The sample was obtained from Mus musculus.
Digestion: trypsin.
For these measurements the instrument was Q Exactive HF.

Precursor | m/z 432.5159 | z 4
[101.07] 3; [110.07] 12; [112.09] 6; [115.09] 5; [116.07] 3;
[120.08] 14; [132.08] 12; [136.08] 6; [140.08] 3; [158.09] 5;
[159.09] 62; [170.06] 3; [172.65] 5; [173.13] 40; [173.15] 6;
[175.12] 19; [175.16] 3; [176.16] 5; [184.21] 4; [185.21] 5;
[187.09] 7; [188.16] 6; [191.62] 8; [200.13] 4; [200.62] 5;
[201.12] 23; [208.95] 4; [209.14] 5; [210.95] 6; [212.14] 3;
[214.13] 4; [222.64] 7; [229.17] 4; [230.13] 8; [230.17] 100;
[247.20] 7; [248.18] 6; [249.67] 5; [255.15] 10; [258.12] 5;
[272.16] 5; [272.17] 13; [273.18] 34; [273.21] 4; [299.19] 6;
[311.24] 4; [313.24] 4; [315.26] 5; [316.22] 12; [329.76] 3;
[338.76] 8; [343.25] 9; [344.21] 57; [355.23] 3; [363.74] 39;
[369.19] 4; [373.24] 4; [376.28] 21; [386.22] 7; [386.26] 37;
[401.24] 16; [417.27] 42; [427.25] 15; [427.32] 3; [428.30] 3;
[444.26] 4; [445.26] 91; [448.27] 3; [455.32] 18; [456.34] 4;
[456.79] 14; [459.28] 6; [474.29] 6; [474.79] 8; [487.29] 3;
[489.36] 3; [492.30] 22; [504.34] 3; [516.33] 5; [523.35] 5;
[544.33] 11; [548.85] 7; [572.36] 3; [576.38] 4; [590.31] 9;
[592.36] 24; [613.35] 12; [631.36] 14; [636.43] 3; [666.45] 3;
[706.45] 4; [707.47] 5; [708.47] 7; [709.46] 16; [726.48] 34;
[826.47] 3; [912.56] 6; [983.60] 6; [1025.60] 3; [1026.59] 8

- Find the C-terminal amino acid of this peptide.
  R (arginine).

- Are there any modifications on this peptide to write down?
  Yes, report a TMT 6/10/11-plex tag on the N-terminus and a TMT 6/10/11-plex tag on K9.

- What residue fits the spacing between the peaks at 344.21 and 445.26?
  Peak-to-peak difference 101.05; matches threonine (T), residue mass 101.05.

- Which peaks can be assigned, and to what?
  y1 (175.12), y2 (272.17), y4 (726.48), y4++ (363.74), y5 (912.56), y5++ (456.79), y6 (983.60), y6++ (492.30), y7++ (548.85), y8++ (592.36), b1 (344.21), b2 (445.26), b3 (544.33), b4 (631.36), y1-NH3 (158.09), y2-NH3 (255.15), y4-NH3 (709.46), y4-NH3++ (355.23), y5-NH3++ (448.27), b2-H2O (427.25), b4-H2O (613.35), a1 (316.22), a2 (417.27), a3 (516.33), int TV-CO (173.13), int TV (201.12), int AW-CO (230.13), int AW (258.12), int SLA (272.16), int PK[TMT6plex]-CO (427.32), int PK[TMT6plex] (455.32), R-NH3 immonium (112.09), W immonium (159.09), cleaved tag (230.17)

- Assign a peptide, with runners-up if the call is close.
  [TMT6plex]-NTVSLAWPK[TMT6plex]PR
Match confidence: 99%

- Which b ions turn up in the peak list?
  b1, b2, b3 and b4.

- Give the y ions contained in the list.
  y1, y2, y4, y5, y6, y7 and y8.

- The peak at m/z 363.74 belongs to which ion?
  m/z 363.74: y4++, the last 4 residues (PKPR), charge 2+.

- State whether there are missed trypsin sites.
  Zero.